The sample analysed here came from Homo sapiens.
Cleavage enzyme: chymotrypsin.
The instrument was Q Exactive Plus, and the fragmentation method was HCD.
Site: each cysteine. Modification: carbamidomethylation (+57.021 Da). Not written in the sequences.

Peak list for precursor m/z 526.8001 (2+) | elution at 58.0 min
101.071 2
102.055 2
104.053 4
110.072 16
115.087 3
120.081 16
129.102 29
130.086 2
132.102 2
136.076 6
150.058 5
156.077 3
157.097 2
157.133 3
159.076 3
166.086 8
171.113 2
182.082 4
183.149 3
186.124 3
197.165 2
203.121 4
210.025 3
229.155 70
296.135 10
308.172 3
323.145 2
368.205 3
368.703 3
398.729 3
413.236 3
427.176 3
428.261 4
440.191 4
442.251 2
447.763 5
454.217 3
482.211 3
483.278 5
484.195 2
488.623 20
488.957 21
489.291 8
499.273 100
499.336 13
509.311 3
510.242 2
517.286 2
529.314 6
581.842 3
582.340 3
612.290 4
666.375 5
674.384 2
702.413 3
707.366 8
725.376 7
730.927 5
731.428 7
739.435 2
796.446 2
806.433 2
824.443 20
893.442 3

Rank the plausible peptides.
1. TGHMGKLVPL, 99%

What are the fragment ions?
104.053 = imm(M), 110.072 = imm(H), 132.102 = y1, 159.076 = b2, 229.155 = y2, 296.135 = b3, 427.176 = b4, 447.763 = y8^2, 484.195 = b5, 612.290 = b6, 707.366 = b7-H2O, 725.376 = b7, 796.446 = a8, 806.433 = b8-H2O, 824.443 = b8

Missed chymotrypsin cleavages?
1 in total, after L7.

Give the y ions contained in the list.
y1, y2 and y8.

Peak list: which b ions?
b2, b3, b4, b5, b6, b7 and b8.

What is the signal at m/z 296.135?
The peak at m/z 296.135 is assigned to b3, which represents the first 3 residues (TGH), charge 1+.